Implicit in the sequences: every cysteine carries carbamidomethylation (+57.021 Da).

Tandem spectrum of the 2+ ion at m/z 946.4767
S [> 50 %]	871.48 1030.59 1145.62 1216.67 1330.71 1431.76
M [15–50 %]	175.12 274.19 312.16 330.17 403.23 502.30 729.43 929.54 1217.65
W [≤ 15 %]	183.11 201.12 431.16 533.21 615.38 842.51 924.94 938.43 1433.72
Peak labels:
175.12: y1 +R
274.19: y2 +V
403.23: y3 +E
502.30: y4 +V
615.38: y5 +I
729.43: y6 +N
842.51: y7 +L
929.54: y8 +S
1030.59: y9 +T
1145.62: y10 +D
1216.67: y11 +A
1330.71: y12 +N
1431.76: y13 +T
201.12: b2 +LS
330.17: b3 +E
183.11: b2-H2O
312.16: b3-H2O
Ranked matches:
1. LSEMTNADTSLNIVEVR: 99%
Mods: none; Error: +1.7 ppm; Bond coverage: 15 of 16; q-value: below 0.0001; From protein: Small ribosomal subunit protein uS3 (rpsC, Q57CR4); Observed mass: 1890.939 Da; Stretches of unproven order: L1-S2

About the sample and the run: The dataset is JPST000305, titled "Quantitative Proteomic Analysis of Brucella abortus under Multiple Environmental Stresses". Sample from Brucella abortus. Proteins were cut into peptides with trypsin. MS used: Q Exactive.